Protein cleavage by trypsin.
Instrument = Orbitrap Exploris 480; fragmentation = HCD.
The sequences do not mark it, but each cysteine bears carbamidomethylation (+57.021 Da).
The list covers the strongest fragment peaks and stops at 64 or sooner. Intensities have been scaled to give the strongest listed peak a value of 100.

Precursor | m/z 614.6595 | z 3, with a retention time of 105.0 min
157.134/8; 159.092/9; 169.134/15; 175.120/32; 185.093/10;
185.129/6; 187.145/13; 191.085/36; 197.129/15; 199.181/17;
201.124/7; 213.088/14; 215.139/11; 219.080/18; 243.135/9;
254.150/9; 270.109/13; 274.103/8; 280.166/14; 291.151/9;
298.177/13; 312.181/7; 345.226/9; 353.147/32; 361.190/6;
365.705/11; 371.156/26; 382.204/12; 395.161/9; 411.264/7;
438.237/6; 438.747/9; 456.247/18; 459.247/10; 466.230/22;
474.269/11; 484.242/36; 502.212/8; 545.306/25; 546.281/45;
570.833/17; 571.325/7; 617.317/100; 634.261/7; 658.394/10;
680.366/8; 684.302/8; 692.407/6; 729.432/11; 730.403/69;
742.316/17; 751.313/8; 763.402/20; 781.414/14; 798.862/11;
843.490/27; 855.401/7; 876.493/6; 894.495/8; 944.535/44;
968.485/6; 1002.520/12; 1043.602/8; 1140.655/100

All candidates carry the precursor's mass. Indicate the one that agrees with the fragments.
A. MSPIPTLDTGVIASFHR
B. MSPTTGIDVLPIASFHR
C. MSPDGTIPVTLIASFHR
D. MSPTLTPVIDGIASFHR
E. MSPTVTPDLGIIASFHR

C
Counting the matched b and y ions gives 8 for A, 8 for B, 13 for C, 8 for D and 9 for E.

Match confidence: 99%
Fragment annotation: 1140.655 y10, 617.317 y5, 730.403 y6, 546.281 y4, 944.535 y8, 191.085 a2, 484.242 int. PDGTI, 175.120 y1, 843.490 y7, 371.156 int. PDGT, 219.080 b2, 570.833 y10^2, 169.134 int. PV-CO, 197.129 int. PV, 213.088 int. PD, 280.166 int. PVT-H2O, 298.177 int. PVT, 270.109 int. PDG, 187.145 int. TI-CO, 215.139 int. TI, 365.705 y6^2, 185.093 int. SP, 459.247 y3, 157.134 int. IA-CO, 1043.602 y9, 274.103 int. DGT, 684.302 b7-H2O, 201.124 int. VT, 411.264 int. TIPV, 312.181 y2, 185.129 int. IA